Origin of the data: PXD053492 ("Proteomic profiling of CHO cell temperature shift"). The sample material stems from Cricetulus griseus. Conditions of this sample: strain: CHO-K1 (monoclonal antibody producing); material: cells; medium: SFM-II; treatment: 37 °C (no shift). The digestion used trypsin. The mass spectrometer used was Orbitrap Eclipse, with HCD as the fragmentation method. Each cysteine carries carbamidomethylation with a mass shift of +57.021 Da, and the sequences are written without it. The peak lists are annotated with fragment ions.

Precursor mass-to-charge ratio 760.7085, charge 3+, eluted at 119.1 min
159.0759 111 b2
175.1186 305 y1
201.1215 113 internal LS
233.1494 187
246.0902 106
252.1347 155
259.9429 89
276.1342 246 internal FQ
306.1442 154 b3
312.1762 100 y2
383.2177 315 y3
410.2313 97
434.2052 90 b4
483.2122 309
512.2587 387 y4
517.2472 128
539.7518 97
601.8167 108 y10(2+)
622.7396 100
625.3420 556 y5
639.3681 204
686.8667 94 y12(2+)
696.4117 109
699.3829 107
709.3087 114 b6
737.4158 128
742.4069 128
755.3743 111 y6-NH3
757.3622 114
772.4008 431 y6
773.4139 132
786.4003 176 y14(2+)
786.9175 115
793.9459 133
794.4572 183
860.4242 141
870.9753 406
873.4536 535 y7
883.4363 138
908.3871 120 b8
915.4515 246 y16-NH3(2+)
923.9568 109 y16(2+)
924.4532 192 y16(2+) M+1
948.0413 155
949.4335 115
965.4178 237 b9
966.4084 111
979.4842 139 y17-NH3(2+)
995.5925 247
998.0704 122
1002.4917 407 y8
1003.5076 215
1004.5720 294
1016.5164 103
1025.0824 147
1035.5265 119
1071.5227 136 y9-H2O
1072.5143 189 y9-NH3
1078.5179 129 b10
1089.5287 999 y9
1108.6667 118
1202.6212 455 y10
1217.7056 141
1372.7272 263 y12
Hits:
* TGFQQM[+15.9949]AQGLLSETFLEAHR (99%)
Mods: oxidation on M6
Elemental formula: C99H154N28O32S
Calculated monoisotopic mass: 2279.1005 Da
Precursor error: +1.4 ppm
Backbone bonds with an ion: 16 of 19
Protein match: DNA replication licensing factor MCM7 (Mcm7, A0A8C2MVH8)
Measured neutral mass: 2279.104 Da
Order not fixed by the main ion series: T1-G2, Q5-M6, A7-Q8